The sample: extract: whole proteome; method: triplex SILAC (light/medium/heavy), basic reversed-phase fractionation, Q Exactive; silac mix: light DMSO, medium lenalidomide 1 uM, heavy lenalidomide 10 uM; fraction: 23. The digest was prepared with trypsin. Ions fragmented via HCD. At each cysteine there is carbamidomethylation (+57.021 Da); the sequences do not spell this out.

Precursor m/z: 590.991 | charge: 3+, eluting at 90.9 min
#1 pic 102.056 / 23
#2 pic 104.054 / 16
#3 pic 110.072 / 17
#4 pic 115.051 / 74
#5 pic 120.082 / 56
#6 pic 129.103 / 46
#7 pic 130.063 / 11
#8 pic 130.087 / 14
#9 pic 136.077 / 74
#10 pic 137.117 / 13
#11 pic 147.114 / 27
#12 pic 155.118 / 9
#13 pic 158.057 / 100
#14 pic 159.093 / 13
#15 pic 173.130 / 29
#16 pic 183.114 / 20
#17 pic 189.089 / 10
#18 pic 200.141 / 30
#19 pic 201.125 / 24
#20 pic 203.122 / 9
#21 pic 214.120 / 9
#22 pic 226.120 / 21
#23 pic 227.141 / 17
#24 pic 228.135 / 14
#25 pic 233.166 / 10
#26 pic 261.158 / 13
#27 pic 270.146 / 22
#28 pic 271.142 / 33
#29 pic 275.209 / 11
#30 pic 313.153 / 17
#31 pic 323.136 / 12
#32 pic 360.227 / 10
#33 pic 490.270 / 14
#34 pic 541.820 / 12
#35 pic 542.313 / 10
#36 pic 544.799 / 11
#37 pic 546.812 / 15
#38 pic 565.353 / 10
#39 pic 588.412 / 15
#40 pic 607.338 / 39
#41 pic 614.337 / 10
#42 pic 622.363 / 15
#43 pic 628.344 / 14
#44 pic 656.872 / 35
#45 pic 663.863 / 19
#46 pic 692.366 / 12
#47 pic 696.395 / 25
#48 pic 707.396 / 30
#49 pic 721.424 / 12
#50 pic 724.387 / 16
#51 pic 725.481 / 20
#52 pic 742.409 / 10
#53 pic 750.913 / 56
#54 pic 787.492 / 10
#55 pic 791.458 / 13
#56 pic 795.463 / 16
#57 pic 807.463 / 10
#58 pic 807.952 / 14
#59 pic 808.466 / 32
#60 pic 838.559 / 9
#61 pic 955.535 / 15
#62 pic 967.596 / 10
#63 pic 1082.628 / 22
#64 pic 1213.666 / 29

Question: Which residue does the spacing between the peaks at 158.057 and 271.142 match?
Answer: The peaks are 113.085 apart, matching leucine or isoleucine (L/I) with residue mass 113.084.

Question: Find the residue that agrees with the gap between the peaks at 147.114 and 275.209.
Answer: The residue mass of lysine (K) is 128.095, which matches the gap of 128.095.

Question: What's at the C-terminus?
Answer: K = lysine.

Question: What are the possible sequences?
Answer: (carb)-NLSTVMDEIHTVLKK (almost certain, 99%)

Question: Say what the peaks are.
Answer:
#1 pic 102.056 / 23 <immonium E>
#2 pic 104.054 / 16 <immonium M>
#3 pic 110.072 / 17 <immonium H>
#4 pic 115.051 / 74 <?>
#5 pic 120.082 / 56 <?>
#6 pic 129.103 / 46 <y(1)-H2O>
#7 pic 130.063 / 11 <a(1)>
#8 pic 130.087 / 14 <y(1)-NH3>
#9 pic 136.077 / 74 <?>
#10 pic 137.117 / 13 <?>
#11 pic 147.114 / 27 <y(1)>
#12 pic 155.118 / 9 <?>
#13 pic 158.057 / 100 <b(1)>
#14 pic 159.093 / 13 <?>
#15 pic 173.130 / 29 <?>
#16 pic 183.114 / 20 <?>
#17 pic 189.089 / 10 <?>
#18 pic 200.141 / 30 <?>
#19 pic 201.125 / 24 <?>
#20 pic 203.122 / 9 <?>
#21 pic 214.120 / 9 <?>
#22 pic 226.120 / 21 <?>
#23 pic 227.141 / 17 <?>
#24 pic 228.135 / 14 <?>
#25 pic 233.166 / 10 <?>
#26 pic 261.158 / 13 <?>
#27 pic 270.146 / 22 <?>
#28 pic 271.142 / 33 <b(2)>
#29 pic 275.209 / 11 <y(2)>
#30 pic 313.153 / 17 <?>
#31 pic 323.136 / 12 <?>
#32 pic 360.227 / 10 <?>
#33 pic 490.270 / 14 <?>
#34 pic 541.820 / 12 <y(9)^2+>
#35 pic 542.313 / 10 <?>
#36 pic 544.799 / 11 <?>
#37 pic 546.812 / 15 <?>
#38 pic 565.353 / 10 <?>
#39 pic 588.412 / 15 <y(5)>
#40 pic 607.338 / 39 <y(10)^2+>
#41 pic 614.337 / 10 <?>
#42 pic 622.363 / 15 <?>
#43 pic 628.344 / 14 <?>
#44 pic 656.872 / 35 <y(11)^2+>
#45 pic 663.863 / 19 <?>
#46 pic 692.366 / 12 <?>
#47 pic 696.395 / 25 <?>
#48 pic 707.396 / 30 <y(12)^2+>
#49 pic 721.424 / 12 <?>
#50 pic 724.387 / 16 <?>
#51 pic 725.481 / 20 <?>
#52 pic 742.409 / 10 <?>
#53 pic 750.913 / 56 <y(13)^2+>
#54 pic 787.492 / 10 <?>
#55 pic 791.458 / 13 <?>
#56 pic 795.463 / 16 <?>
#57 pic 807.463 / 10 <y(14)^2+>
#58 pic 807.952 / 14 <?>
#59 pic 808.466 / 32 <?>
#60 pic 838.559 / 9 <y(7)>
#61 pic 955.535 / 15 <?>
#62 pic 967.596 / 10 <y(8)>
#63 pic 1082.628 / 22 <y(9)>
#64 pic 1213.666 / 29 <y(10)>

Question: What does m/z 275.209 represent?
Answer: mz=275.209; ion=y(2); description=the last 2 residues (KK), charge 1+

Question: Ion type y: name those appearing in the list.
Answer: y1, y2, y5, y7, y8, y9, y10, y11, y12, y13 and y14.